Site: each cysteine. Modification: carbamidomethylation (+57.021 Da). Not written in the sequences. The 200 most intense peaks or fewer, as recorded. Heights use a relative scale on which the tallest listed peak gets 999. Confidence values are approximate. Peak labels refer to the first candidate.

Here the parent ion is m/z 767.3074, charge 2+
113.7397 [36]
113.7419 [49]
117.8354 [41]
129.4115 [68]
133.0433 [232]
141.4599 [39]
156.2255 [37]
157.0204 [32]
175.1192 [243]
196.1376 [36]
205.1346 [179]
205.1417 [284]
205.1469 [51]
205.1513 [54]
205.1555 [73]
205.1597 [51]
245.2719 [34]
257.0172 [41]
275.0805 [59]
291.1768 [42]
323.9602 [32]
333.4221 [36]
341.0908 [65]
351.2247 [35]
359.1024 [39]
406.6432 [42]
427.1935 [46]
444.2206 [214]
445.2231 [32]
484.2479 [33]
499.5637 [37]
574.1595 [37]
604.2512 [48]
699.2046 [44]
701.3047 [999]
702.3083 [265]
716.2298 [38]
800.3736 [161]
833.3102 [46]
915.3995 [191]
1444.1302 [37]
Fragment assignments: 133.0433 -> imm C(cam), 175.1192 -> y1, 275.0805 -> int CN, 359.1024 -> b3-18, 427.1935 -> y4-17, 444.2206 -> y4, 445.2231 -> y4 iso1, 604.2512 -> y5, 701.3047 -> y6, 702.3083 -> y6 iso1, 716.2298 -> b6-18, 800.3736 -> y7, 833.3102 -> b7, 915.3995 -> y8
Peptide candidates:
1. ESCNQDVPCPGDR | 99%
Monoisotopic mass: 1532.5984 Da; Precursor mass error: +1.2 ppm; Bonds covered: 6 of 12; Neutral mass: 1532.600 Da

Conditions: Protein cleavage by trypsin. What were the spectra measured on? Q Exactive.